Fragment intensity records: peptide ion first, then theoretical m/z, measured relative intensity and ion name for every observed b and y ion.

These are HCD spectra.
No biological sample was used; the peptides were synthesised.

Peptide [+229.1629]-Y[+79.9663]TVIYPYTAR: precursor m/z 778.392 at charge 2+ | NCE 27
175.119 = 47% y1,
246.156 = 11% y2,
347.204 = 17% y3,
473.200 = 21% b1,
574.248 = 8% b2,
607.320 = 83% y5,
673.316 = 20% b3,
770.383 = 83% y6,
786.400 = 93% b4,
883.467 = 19% y7,
949.463 = 100% b5,
982.536 = 11% y8,
1083.583 = 23% y9,
1209.579 = 16% b7

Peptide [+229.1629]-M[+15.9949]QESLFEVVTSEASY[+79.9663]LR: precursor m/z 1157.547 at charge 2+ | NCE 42
175.119 = 100% y1,
288.203 = 16% y2,
377.206 = 17% b1,
505.264 = 6% b2,
531.233 = 13% y3,
618.265 = 19% y4,
634.307 = 6% b3,
689.302 = 58% y5,
721.339 = 8% b4,
818.344 = 11% y6,
834.423 = 14% b5,
905.376 = 29% y7,
981.491 = 6% b6,
1006.424 = 30% y8,
1105.493 = 24% y9,
1110.534 = 14% b7,
1204.561 = 24% y10,
1209.602 = 6% b8,
1333.604 = 8% y11,
1480.672 = 12% y12,
1593.756 = 5% y13,
1680.788 = 9% y14

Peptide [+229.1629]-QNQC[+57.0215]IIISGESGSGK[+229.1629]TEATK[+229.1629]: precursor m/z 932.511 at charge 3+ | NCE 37
358.229 = 91% b1,
376.276 = 81% y1,
472.272 = 37% b2,
477.323 = 42% y2,
548.361 = 74% y3,
600.330 = 47% b3,
640.385 = 26% y8^2,
668.895 = 36% y9^2,
677.403 = 26% y4,
712.411 = 71% y10^2,
760.361 = 100% b4,
778.451 = 44% y5,
805.443 = 26% y12^2,
848.960 = 62% y13^2,
873.445 = 88% b5,
905.502 = 65% y14^2,
962.044 = 64% y15^2,
986.529 = 69% b6,
1018.586 = 24% y16^2,
1099.613 = 41% b7

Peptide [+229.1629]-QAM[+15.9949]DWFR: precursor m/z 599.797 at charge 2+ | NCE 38
175.119 = 59% y1,
322.187 = 6% y2,
358.229 = 31% b1,
429.266 = 19% b2,
508.267 = 100% y3,
576.301 = 3% b3,
623.294 = 8% y4,
691.328 = 16% b4,
841.366 = 1% y6,
877.408 = 3% b5,
1024.476 = 1% b6

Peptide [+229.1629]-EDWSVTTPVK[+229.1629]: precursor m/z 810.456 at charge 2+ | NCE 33
359.213 = 24% b1,
376.276 = 60% y1,
474.240 = 100% b2,
475.344 = 4% y2,
572.397 = 99% y3,
660.319 = 19% b3,
673.445 = 26% y4,
747.351 = 32% b4,
774.492 = 33% y5,
846.419 = 26% b5,
873.561 = 10% y6,
947.467 = 17% b6,
960.593 = 12% y7,
1048.515 = 18% b7,
1146.672 = 12% y8,
1244.636 = 6% b9,
1261.699 = 4% y9

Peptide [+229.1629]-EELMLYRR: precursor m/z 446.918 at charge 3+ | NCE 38
166.114 = 1% y2^2,
175.119 = 69% y1,
247.645 = 3% y3^2,
304.187 = 8% y4^2,
331.220 = 10% y2,
359.213 = 28% b1,
369.708 = 8% y5^2,
426.250 = 27% y6^2,
488.255 = 100% b2,
490.771 = 18% y7^2,
494.283 = 11% y3,
601.339 = 72% b3,
607.367 = 8% y4,
732.380 = 30% b4,
738.408 = 4% y5,
845.464 = 5% b5,
851.492 = 2% y6,
1008.527 = 2% b6

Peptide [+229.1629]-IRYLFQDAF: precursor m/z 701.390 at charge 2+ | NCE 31
166.086 = 5% y1,
237.123 = 2% y2,
343.254 = 1% b1,
388.255 = 1% b4^2,
461.789 = 3% b5^2,
499.355 = 1% b2,
525.819 = 8% b6^2,
583.332 = 100% b7^2,
618.851 = 25% b8^2,
775.503 = 2% b4,
922.571 = 4% b5,
1050.630 = 3% b6,
1059.526 = 2% y8,
1165.657 = 6% b7,
1236.694 = 1% b8

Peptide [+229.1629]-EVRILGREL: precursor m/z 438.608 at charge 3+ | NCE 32
132.102 = 11% y1,
294.179 = 3% y5^2,
307.695 = 42% b3^2,
359.213 = 70% b1,
364.237 = 6% b4^2,
417.246 = 2% y3,
420.779 = 10% b5^2,
428.772 = 3% y7^2,
449.290 = 13% b6^2,
458.281 = 23% b2,
474.267 = 51% y4,
478.306 = 100% y8^2,
587.351 = 47% y5,
700.435 = 21% y6

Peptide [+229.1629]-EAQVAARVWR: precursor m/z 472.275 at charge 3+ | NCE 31
175.119 = 54% y1,
230.637 = 2% y3^2,
344.206 = 3% y5^2,
359.213 = 14% b1,
361.198 = 11% y2,
379.725 = 2% y6^2,
429.259 = 6% y7^2,
430.250 = 29% b2,
460.267 = 23% y3,
478.280 = 23% b7^2,
493.288 = 4% y8^2,
527.814 = 17% b8^2,
528.807 = 41% y9^2,
558.308 = 100% b3,
620.854 = 36% b9^2,
657.377 = 37% b4,
728.414 = 13% b5,
758.442 = 3% y6,
799.451 = 4% b6

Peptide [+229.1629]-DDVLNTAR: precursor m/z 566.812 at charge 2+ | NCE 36
175.119 = 100% y1,
246.156 = 14% y2,
345.197 = 28% b1,
347.204 = 9% y3,
460.224 = 97% b2,
461.247 = 13% y4,
559.292 = 83% b3,
574.331 = 17% y5,
672.377 = 73% b4,
673.399 = 91% y6,
786.419 = 57% b5,
788.426 = 47% y7,
887.467 = 27% b6,
958.504 = 21% b7

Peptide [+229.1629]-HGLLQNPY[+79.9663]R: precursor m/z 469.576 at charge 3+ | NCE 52
175.119 = 43% y1,
184.118 = 59% b1^2,
212.629 = 10% b2^2,
258.104 = 7% y3^2,
367.229 = 47% b1,
418.149 = 18% y2,
424.251 = 100% b2,
515.201 = 26% y3,
537.335 = 30% b3,
629.244 = 4% y4,
650.419 = 2% b4

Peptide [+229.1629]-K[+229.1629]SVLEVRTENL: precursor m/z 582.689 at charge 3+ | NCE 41
132.102 = 5% y1,
246.145 = 5% y2,
294.218 = 13% b1^2,
337.734 = 35% b2^2,
387.268 = 43% b3^2,
443.810 = 38% b4^2,
508.331 = 100% b5^2,
557.865 = 24% b6^2,
587.428 = 5% b1,
632.336 = 4% y5,
674.460 = 3% b2,
731.405 = 30% y6,
773.529 = 4% b3,
860.447 = 8% y7,
973.531 = 8% y8,
1015.655 = 6% b5,
1072.600 = 3% y9,
1114.724 = 1% b6,
1159.632 = 10% y10